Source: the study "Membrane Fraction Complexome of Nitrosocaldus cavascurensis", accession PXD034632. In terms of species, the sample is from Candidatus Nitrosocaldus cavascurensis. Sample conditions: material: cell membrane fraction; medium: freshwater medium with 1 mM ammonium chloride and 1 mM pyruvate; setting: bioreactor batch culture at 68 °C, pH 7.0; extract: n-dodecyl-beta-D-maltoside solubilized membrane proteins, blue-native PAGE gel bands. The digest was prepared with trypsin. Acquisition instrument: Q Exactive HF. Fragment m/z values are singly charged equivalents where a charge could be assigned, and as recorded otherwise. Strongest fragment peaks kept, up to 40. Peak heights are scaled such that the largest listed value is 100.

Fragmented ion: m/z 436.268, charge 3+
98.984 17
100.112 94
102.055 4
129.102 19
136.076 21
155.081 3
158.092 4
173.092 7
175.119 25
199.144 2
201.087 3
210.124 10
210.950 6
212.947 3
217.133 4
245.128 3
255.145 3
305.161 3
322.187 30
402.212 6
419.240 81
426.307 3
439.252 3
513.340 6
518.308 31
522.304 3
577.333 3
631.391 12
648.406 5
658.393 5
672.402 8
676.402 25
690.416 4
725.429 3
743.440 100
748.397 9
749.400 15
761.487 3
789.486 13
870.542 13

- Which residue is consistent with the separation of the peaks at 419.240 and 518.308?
  The two peaks differ by 99.068; this matches valine (V), residue mass 99.068.

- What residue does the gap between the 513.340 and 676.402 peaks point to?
  The two peaks differ by 163.062; this matches tyrosine (Y), residue mass 163.063.

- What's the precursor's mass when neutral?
  Mass (neutral) 1305.782 Da, computed as (m/z − 1.00728) × 3.

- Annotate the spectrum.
  419.240: y3 | 518.308: y4 | 322.187: y2 | 676.402: b6 | 175.119: y1 | 136.076: imm(Y) | 870.542: b8-H2O | 789.486: b7 | 631.391: y5 | 210.124: y3++ | 513.340: b5 | 402.212: y3-NH3 | 648.406: a6 | 658.393: b6-H2O | 217.133: PF-CO internal | 158.092: y1-NH3 | 305.161: y2-NH3 | 761.487: a7 | 245.128: PF internal | 426.307: b4 | 199.144: VV internal

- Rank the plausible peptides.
  1) KVVVSYIVPFR (very high, 99%)

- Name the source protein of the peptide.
  Uncharacterized protein (NCAV_1181, A0A2K5ARR9), residues 320 to 330.